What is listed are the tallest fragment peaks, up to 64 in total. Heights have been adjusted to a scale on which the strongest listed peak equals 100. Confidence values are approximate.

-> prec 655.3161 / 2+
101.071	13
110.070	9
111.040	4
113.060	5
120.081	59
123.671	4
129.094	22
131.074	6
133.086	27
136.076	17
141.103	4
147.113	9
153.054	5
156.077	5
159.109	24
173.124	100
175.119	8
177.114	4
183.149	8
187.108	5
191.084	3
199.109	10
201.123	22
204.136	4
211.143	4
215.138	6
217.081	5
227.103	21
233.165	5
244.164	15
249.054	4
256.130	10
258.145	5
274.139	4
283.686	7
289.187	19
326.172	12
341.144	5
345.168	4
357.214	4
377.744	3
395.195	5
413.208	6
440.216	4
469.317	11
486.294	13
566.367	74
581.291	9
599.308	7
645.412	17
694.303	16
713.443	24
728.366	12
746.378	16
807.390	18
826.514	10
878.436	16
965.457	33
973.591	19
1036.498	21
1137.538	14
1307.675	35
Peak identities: y1 (175.119); y6 (694.303); y7 (807.390); y8 (878.436); y9 (965.457); y10 (1036.498); y11 (1137.538); b3 (274.139); y7-H2O²⁺ (395.195); b3-H2O (256.130)
Top candidate: TATASALC[Methylthio]EAGIR
Conf.: almost certain
Modifications: methylthio (MMTS) blocking on C8; Error: +0.8 ppm; Share of listed intensity explained: 16%; Backbone bonds with an ion: 7 of 12; Specificity: one end was not made by the enzyme; Stretches of unproven order: T1-A2, C8-I12

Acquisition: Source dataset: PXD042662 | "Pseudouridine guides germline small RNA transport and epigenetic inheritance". The specimen is from Arabidopsis thaliana. Sample details: extract: anti-GFP immunoprecipitation. Proteins were proteolysed with trypsin. Data acquired on Orbitrap Exploris 480.